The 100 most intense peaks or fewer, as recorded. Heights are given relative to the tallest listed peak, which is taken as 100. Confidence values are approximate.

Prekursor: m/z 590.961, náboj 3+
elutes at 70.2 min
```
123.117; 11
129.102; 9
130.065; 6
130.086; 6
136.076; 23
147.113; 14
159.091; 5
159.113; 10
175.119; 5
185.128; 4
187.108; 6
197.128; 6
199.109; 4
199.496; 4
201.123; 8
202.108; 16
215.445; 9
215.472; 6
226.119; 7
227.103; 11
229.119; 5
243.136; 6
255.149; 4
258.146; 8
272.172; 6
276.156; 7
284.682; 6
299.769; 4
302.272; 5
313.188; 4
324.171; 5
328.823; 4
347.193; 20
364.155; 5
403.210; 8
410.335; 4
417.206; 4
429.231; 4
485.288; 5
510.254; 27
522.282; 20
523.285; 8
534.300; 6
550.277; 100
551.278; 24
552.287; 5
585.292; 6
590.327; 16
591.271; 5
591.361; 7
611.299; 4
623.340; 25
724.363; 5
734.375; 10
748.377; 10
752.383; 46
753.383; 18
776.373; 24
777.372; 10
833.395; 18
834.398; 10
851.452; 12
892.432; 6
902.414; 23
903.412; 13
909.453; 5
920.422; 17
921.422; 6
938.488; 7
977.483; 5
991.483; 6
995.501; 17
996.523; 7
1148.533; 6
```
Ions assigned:
y1-H2O	129.102
y1-NH3	130.086
immonium Y	136.076
y1	147.113
int(SV-CO)	159.113
int(SV)	187.108
int(PE-CO)	199.109
int(VE-CO)	201.123
b3(2+)	202.108
int(PE)	227.103
int(VE)	229.119
int(EL)	243.136
y2-H2O	258.146
y2	276.156
b5(2+)	324.171
y3	347.193
b3	403.210
b7(2+)	417.206
y4	510.254
a4	522.282
a4+i	523.285
b4	550.277
b4+i	551.278
parent-NH3(3+)	585.292
y11(2+)	611.299
y5	623.340
y6-H2O	734.375
b13(2+)	748.377
y6	752.383
y6+i	753.383
b6	776.373
b6+i	777.372
b7	833.395
b7+i	834.398
y7	851.452
a8	892.432
b8-H2O	902.414
b8-H2O+i	903.412
b8	920.422
b8+i	921.422
y8	938.488
y9-H2O	977.483
y9	995.501
b10	1148.533
Interpretation: [Acetyl]-RFGFPEGSVELYAEK
How sure: 85%
Next best: something else 15%
Molecular formula: C82H119N19O25
Calculated monoisotopic mass: 1769.8625 Da
Backbone bonds with an ion: 12 of 14
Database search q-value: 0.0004
Protein: Small ribosomal subunit protein uS3 (Rps3, P62908)
Species: Mus musculus

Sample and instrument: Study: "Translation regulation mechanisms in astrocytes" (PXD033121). The specimen is from Mus musculus. Protease: trypsin. The fragmentation method was HCD, and the measurements were made on Q Exactive HF.